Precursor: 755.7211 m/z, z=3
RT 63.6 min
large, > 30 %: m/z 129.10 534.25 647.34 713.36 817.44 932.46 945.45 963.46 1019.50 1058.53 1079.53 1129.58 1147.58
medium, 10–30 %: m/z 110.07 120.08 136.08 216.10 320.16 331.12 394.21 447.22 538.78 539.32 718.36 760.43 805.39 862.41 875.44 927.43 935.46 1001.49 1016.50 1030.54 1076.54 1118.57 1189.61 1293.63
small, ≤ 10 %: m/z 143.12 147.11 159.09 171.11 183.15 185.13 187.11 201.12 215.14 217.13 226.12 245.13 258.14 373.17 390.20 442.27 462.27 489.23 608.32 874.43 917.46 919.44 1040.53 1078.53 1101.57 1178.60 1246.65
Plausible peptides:
1) GGVRGGSFSGTLAVSDGLLSGNEK: 99%
Modifications: none
Elemental formula: C95H157N29O35
Monoisotopic mass: 2264.1397 Da
Precursor mass error: +0.8 ppm
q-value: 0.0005
Neutral mass: 2264.141 Da
Assigned peaks: 120.08 (imm F) | 129.10 (y1-H2O) | 143.12 (int AV-CO) | 147.11 (y1) | 171.11 (int AV) | 185.13 (int LA) | 187.11 (int VS) | 201.12 (int LS) | 215.14 (int TL) | 258.14 (y2-H2O) | 373.17 (y3-NH3) | 390.20 (y3) | 447.22 (y4) | 534.25 (y5) | 538.78 (b12^2+) | 647.34 (y6) | 718.36 (b8) | 760.43 (y7) | 805.39 (b9) | 817.44 (y8) | 862.41 (b10) | 932.46 (y9) | 935.46 (a11) | 945.45 (b11-H2O) | 963.46 (b11) | 1001.49 (y10-H2O) | 1019.50 (y10) | 1058.53 (b12-H2O) | 1076.54 (b12) | 1118.57 (y11) | 1129.58 (b13-H2O) | 1147.58 (b13) | 1189.61 (y12) | 1246.65 (b14)

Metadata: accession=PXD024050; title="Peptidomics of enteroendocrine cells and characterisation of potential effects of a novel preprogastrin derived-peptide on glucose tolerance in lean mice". Species of origin: Mus musculus. Digestion protocol: none (no protease). The instrument used was Q Exactive.